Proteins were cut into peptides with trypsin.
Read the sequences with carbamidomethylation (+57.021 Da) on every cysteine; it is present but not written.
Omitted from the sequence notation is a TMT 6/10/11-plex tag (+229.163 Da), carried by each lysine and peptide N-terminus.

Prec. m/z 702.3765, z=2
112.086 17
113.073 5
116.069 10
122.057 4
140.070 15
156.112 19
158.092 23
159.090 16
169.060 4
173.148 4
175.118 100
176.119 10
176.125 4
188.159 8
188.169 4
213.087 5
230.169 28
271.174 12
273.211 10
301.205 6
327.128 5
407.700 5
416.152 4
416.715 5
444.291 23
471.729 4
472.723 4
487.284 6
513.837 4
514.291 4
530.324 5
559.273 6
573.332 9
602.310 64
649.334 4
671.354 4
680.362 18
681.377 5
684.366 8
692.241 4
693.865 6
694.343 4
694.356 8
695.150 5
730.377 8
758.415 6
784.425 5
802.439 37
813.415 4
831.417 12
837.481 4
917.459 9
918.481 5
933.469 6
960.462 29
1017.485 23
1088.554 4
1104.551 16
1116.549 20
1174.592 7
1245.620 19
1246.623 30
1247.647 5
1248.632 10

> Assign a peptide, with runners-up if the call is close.
AWDQTEGVLR
Posterior probability: 99%

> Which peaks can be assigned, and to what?
175.118 [y1], 602.310 [b3], 802.439 [y7], 960.462 [b6], 230.169 [whole tag], 444.291 [y4], 158.092 [y1-NH3], 1017.485 [b7], 1116.549 [b8], 112.086 [Imm-R-NH3], 159.090 [Imm-W], 271.174 [y2-NH3], 831.417 [b5], 273.211 [a1], 573.332 [y5], 917.459 [y8], 301.205 [b1], 487.284 [b2], 693.865 [p-NH3++], 784.425 [y7-H2O], 1088.554 [a8]

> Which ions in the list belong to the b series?
b1, b2, b3, b5, b6, b7 and b8.

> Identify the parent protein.
ER membrane protein complex subunit 1 (HaLaN_02100, A0A699YK06, Haematococcus lacustris), residues 77 to 86.